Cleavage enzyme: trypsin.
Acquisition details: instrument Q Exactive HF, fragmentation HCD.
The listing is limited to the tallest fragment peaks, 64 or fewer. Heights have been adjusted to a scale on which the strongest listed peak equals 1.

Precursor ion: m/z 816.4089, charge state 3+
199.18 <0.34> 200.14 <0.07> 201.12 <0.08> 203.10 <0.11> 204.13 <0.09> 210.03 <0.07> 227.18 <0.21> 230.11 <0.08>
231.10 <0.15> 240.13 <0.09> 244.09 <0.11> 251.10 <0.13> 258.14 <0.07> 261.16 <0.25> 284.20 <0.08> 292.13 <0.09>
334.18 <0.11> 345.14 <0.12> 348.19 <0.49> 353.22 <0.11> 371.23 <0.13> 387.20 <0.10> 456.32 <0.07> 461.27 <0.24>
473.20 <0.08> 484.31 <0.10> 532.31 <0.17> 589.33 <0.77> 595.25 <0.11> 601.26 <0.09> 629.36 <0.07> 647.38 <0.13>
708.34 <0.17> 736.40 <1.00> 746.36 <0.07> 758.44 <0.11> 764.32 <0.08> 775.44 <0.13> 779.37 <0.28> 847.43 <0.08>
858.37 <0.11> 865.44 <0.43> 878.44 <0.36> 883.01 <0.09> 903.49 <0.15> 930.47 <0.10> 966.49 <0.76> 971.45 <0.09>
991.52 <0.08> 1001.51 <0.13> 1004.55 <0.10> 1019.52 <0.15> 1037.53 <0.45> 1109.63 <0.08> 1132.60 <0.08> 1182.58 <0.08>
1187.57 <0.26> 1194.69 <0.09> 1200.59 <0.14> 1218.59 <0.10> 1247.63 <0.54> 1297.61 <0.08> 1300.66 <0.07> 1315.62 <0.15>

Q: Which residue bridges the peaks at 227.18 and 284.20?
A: The gap is 57.02, which matches glycine (G), residue mass 57.02.

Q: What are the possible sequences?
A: LLGSLYQQTQDYATEFGALSGGK
Assignment confidence: high, 99%

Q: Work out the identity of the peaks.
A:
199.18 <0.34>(a2) 200.14 <0.07>(unassigned) 201.12 <0.08>(internal SL) 203.10 <0.11>(internal TE-CO) 204.13 <0.09>(y2) 210.03 <0.07>(unassigned) 227.18 <0.21>(b2) 230.11 <0.08>(internal QT)
231.10 <0.15>(internal TE) 240.13 <0.09>(unassigned) 244.09 <0.11>(internal QD) 251.10 <0.13>(unassigned) 258.14 <0.07>(y6-NH3++) 261.16 <0.25>(y3) 284.20 <0.08>(b3) 292.13 <0.09>(internal YQ)
334.18 <0.11>(unassigned) 345.14 <0.12>(internal TQD) 348.19 <0.49>(y4) 353.22 <0.11>(b4-H2O) 371.23 <0.13>(b4) 387.20 <0.10>(unassigned) 456.32 <0.07>(a5) 461.27 <0.24>(y5)
473.20 <0.08>(internal QTQD) 484.31 <0.10>(b5) 532.31 <0.17>(y6) 589.33 <0.77>(y7) 595.25 <0.11>(unassigned) 601.26 <0.09>(unassigned) 629.36 <0.07>(b6-H2O) 647.38 <0.13>(b6)
708.34 <0.17>(unassigned) 736.40 <1.00>(y8) 746.36 <0.07>(unassigned) 758.44 <0.11>(unassigned) 764.32 <0.08>(unassigned) 775.44 <0.13>(b7) 779.37 <0.28>(unassigned) 847.43 <0.08>(y9-H2O)
858.37 <0.11>(unassigned) 865.44 <0.43>(y9) 878.44 <0.36>(unassigned) 883.01 <0.09>(unassigned) 903.49 <0.15>(b8) 930.47 <0.10>(unassigned) 966.49 <0.76>(y10) 971.45 <0.09>(unassigned)
991.52 <0.08>(unassigned) 1001.51 <0.13>(unassigned) 1004.55 <0.10>(b9) 1019.52 <0.15>(y11-H2O) 1037.53 <0.45>(y11) 1109.63 <0.08>(unassigned) 1132.60 <0.08>(b10) 1182.58 <0.08>(y12-H2O)
1187.57 <0.26>(unassigned) 1194.69 <0.09>(unassigned) 1200.59 <0.14>(y12) 1218.59 <0.10>(unassigned) 1247.63 <0.54>(b11) 1297.61 <0.08>(y13-H2O) 1300.66 <0.07>(unassigned) 1315.62 <0.15>(y13)

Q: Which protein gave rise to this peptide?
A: Slr7012 protein (slr7012, Q6ZEI6), residues 302 to 324.

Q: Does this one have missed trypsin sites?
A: No, none.